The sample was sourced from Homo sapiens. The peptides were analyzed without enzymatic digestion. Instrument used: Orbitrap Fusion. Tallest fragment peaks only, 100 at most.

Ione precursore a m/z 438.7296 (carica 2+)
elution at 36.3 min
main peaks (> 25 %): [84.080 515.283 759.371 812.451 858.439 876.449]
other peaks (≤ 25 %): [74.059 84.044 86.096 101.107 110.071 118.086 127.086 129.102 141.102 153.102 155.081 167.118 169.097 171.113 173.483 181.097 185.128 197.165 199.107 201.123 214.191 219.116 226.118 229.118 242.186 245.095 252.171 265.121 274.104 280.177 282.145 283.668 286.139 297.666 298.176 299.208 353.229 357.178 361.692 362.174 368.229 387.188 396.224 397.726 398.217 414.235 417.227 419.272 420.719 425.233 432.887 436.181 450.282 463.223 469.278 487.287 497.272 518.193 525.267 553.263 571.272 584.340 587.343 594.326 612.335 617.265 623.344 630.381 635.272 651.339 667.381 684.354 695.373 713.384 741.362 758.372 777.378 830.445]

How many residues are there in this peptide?
The peptide is 8 residues long.

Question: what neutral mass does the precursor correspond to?
It is 875.445 Da, since (m/z − 1.00728) × 2 gives that value.

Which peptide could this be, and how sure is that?
- KIGDTPM[Oxidation]V (confidence 99%)

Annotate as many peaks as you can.
876.449 = prec; 759.371 = b7; 515.283 = b5; 84.080 = K-17 immonium; 612.335 = b6; 741.362 = b7-18; 362.174 = y3; 497.272 = b5-18; 118.086 = y1; 695.373 = b7-64; 414.235 = b4; 298.176 = y3-64; 86.096 = L/I immonium; 199.107 = b4-17(2+); 584.340 = a6; 487.287 = a5; 245.095 = internal PM[Oxidation]; 571.272 = y6-64; 265.121 = y2; 463.223 = y4; 201.123 = y2-64; 242.186 = b2; 635.272 = y6; 297.666 = b6-18(2+); 396.224 = b4-18; 684.354 = y7-64; 594.326 = b6-18; 387.188 = internal IGDT; 101.107 = a1; 74.059 = T immonium; 214.191 = a2; 171.113 = internal IG; 299.208 = b3; 274.104 = internal GDT; 617.265 = y6-18; 286.139 = internal IGD

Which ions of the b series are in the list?
b2, b3, b4, b5, b6 and b7.